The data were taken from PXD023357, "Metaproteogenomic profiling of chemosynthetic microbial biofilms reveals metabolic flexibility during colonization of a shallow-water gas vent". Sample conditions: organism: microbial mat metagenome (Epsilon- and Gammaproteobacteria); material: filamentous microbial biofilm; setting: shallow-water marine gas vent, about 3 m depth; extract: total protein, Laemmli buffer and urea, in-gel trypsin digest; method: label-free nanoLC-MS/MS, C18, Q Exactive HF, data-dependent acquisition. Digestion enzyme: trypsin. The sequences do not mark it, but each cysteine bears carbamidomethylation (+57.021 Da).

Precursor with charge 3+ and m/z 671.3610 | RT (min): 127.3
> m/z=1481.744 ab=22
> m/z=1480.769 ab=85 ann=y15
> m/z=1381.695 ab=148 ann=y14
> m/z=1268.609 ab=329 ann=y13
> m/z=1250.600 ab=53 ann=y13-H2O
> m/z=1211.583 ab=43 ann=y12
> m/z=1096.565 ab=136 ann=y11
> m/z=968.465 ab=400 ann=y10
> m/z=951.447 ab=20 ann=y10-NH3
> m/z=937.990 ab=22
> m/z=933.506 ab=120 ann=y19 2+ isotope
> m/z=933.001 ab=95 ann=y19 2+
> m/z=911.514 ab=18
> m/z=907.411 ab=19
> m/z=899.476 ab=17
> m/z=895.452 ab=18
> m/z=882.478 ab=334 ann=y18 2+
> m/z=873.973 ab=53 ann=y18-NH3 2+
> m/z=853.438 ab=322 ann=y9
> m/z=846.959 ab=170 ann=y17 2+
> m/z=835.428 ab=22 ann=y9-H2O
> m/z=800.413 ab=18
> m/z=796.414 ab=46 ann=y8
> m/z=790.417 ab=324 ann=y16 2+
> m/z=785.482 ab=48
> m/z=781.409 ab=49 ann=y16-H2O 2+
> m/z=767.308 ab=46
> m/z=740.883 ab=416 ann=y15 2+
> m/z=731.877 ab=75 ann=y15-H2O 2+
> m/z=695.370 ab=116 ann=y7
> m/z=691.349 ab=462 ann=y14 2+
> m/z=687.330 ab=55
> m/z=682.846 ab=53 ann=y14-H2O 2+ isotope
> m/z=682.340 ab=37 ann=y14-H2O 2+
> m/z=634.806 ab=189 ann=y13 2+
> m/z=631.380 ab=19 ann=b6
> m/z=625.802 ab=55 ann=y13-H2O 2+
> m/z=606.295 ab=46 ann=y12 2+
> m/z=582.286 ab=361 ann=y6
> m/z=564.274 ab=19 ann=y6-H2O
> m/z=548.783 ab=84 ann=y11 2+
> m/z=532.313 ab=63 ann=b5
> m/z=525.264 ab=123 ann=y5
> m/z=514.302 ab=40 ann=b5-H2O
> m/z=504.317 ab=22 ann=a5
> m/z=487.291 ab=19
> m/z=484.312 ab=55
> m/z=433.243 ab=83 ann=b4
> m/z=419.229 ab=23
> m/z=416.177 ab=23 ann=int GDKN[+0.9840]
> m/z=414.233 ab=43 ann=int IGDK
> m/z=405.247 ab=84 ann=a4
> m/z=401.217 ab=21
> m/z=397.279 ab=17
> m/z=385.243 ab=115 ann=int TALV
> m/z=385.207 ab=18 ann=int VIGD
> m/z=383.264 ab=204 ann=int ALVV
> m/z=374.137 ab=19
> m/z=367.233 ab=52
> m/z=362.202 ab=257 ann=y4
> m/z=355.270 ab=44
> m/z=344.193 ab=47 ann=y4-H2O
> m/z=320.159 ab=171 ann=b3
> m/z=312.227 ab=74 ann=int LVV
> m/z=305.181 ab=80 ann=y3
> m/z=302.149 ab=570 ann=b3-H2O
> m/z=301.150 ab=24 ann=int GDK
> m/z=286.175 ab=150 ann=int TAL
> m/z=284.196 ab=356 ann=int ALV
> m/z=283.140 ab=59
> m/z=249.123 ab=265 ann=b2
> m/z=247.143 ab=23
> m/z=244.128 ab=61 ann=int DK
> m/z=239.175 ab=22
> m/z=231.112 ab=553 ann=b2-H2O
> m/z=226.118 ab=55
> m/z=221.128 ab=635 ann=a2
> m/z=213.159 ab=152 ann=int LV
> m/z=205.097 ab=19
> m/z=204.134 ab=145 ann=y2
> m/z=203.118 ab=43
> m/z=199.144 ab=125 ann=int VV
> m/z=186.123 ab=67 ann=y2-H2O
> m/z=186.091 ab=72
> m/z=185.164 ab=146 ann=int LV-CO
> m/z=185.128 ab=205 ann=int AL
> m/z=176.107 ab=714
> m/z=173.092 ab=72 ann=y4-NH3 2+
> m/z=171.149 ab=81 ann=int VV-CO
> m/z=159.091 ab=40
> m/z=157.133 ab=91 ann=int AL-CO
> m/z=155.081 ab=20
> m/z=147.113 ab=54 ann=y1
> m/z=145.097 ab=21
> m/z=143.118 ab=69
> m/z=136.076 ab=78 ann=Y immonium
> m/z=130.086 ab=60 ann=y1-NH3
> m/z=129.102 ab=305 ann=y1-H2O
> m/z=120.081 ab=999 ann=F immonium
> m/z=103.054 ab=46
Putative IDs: {"FTALVVIGDKN[+0.9840]GTIGYGTGK": "99%"}
Chemical formula: C91H146N22O29; Theoretical neutral mass: 2011.0626 Da; Mass error: -0.7 ppm; Bonds covered: 19 of 19; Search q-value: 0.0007; Precursor neutral mass: 2011.061 Da